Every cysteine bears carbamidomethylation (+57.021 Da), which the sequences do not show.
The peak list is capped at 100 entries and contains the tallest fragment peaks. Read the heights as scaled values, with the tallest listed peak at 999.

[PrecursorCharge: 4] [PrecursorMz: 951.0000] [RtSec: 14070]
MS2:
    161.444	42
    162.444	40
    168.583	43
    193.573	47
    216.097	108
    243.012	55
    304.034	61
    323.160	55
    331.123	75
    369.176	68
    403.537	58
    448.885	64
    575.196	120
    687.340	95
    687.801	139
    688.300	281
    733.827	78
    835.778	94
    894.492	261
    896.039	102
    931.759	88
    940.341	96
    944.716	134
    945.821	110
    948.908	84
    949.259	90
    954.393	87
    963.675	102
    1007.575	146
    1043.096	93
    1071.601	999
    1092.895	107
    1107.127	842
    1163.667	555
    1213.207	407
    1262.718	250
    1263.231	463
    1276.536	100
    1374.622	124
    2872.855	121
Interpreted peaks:
| m/z | ion |
|---|---|
| 1071.601 | y(20)++ |
| 1107.127 | y(21)++ +A |
| 1163.667 | y(22)++ +L |
Peptide call: PEVITFTEEETAQLAKIRPQESATVSEKVLVQ[+0.9840]SAA
Certainty: 30%
Runners-up: PEVITFTEEETAQLAKIRPQ[+0.9840]ESATVSEKVLVQSAA, 25%
Measured neutral mass: 3799.971 Da

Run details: The sample was sourced from Homo sapiens. The study links exome mutations to quantitative phosphoproteomes to find mutations that attack kinase and SH2 signaling networks. Ovarian cancer cell lines were profiled by spike-in SILAC proteomics and TiO2 phosphoproteomics in three biological replicates each. The data support genome-specific searches for phosphorylation sites created or destroyed by mutations. Experimental condition: material: cultured cells; health: ovarian cancer; strain: TOV-21; method: spike-in SILAC, Q Exactive. MS2 fragmentation method: HCD.